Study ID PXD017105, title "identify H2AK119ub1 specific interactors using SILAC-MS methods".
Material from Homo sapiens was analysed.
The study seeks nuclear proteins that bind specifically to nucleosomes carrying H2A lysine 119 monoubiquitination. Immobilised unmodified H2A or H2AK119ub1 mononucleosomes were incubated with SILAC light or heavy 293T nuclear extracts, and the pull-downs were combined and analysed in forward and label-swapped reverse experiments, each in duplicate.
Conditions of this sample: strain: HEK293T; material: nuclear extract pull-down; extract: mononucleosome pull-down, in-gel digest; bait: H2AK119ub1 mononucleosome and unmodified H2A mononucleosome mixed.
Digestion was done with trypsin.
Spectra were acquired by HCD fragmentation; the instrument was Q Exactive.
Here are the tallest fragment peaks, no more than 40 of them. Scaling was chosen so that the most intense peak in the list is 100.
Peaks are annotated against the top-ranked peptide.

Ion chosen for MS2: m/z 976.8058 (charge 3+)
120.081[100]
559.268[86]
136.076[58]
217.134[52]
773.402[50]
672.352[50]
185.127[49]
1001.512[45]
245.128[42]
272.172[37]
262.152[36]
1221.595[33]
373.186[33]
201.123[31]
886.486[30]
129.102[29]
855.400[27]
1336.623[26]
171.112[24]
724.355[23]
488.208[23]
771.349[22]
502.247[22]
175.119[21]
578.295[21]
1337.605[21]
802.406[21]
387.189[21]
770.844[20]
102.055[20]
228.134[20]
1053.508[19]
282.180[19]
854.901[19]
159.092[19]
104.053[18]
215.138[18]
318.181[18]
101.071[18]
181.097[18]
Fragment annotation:
- y4, 502.247
- y5 +G, 559.268
- y6 +I, 672.352
- y7 +T, 773.402
- y8 +L, 886.486
- y9 +D, 1001.512
- y11 +GY, 1221.595
- y12 +D, 1336.623
- y15²⁺ +PFQ, 854.901
- b2 +LA, 185.127
- b8, 802.406
- internal-AV, 171.112
- internal-LS, 201.123
- internal-LT, 215.138
- internal-PF-CO, 217.134
- internal-PF, 245.128
- internal-AVF, 318.181
- internal-PFQ, 373.186
- internal-PFQD, 488.208
- Q immonium, 101.071
- E immonium, 102.055
- F immonium, 120.081
- Y immonium, 136.076
- y15²⁺+i, 855.400
Rank 1: LASC[Carbamidomethyl]LSAVFAEAPFQDGYDLTIGTSER[Label:13C(6)15N(4)]
How sure: probable
Theoretical neutral mass: 2927.3887 Da | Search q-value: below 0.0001 | Organism: Homo sapiens | Observed mass: 2927.396 Da | Order not shown by the fragments: L1-A2, S3-V8, F9-A12, P13-Q15, G17-Y18, T24-R27